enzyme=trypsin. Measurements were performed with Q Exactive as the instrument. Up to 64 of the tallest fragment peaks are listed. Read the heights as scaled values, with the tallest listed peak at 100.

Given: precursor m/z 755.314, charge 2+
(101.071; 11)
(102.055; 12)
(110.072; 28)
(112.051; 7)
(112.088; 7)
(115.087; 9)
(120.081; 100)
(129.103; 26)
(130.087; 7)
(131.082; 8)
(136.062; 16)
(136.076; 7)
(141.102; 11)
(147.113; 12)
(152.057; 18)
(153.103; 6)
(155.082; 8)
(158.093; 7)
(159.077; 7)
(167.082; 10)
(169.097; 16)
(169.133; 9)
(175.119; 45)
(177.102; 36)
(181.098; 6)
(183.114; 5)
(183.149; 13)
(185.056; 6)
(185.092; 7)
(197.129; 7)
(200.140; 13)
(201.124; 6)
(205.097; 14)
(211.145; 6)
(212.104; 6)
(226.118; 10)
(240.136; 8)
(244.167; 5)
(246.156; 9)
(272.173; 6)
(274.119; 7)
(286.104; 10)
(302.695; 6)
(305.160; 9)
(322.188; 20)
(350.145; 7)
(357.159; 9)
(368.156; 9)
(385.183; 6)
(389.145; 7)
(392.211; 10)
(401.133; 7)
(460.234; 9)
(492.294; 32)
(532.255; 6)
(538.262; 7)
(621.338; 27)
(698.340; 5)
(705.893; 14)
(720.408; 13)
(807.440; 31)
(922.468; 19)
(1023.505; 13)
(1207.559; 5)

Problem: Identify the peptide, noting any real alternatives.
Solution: GFS[Phospho]DTDSVEGIFR - near certain

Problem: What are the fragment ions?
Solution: imm(F) at 120.081, y1 at 175.119, a2 at 177.102, y4 at 492.294, y7 at 807.440, y5 at 621.338, y2 at 322.188, y8 at 922.468, b2 at 205.097, y9 at 1023.505, y6 at 720.408, imm(E) at 102.055, y2-NH3 at 305.160, b3-H3PO4 at 274.119, y1-NH3 at 158.093, b4-H3PO4 at 389.145, imm(R-NH3) at 112.088, y11-H3PO4 at 1207.559

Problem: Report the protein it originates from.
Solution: Tuberous sclerosis 1 (NCU08331, V5IMF2), residues 906 to 918.